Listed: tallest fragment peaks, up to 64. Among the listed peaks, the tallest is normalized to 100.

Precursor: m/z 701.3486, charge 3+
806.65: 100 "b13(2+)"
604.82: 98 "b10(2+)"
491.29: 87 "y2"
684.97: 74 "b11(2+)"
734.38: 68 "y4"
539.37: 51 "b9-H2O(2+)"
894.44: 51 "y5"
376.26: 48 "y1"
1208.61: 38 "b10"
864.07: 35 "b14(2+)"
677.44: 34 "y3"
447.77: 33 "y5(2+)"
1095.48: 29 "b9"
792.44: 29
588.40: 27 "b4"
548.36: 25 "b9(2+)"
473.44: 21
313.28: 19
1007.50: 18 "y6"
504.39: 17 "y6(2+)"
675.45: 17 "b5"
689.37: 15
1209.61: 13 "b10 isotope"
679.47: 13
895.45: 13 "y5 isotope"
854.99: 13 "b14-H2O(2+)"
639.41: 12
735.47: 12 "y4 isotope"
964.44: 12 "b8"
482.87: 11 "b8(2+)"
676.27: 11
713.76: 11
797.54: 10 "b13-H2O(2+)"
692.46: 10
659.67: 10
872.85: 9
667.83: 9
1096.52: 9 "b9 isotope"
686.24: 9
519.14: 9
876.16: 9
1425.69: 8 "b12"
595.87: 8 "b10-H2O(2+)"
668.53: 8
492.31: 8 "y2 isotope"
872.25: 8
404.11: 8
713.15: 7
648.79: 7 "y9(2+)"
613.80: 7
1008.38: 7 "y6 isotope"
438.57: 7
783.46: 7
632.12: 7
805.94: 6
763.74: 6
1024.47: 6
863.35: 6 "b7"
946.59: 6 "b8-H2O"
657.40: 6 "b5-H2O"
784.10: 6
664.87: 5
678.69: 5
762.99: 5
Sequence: [TMT6plex]-GMGLSMGTMIC[Carbamidomethyl]GWDK[TMT6plex] (very strong)
Modifications: a TMT 6/10/11-plex tag on the N-terminus, carbamidomethylation on C11 and a TMT 6/10/11-plex tag on K15
Elemental formula: C84[13C]8H150N20[15N]2O25S4
Calculated monoisotopic mass: 2101.0234 Da
Error: +0.3 ppm
Bond coverage: 11 of 14
Protein: Proteasome subunit beta type-5 (PSMB5, P28074)
Protein positions: 151-165
Precursor neutral mass: 2101.024 Da
Residues the ladder does not order: G1-L4

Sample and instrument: Organism(s): Homo sapiens. The protease used was trypsin. Fragmentation by CID; spectra measured on Orbitrap Fusion. Expect fragment mass errors of up to 0.5 m/z.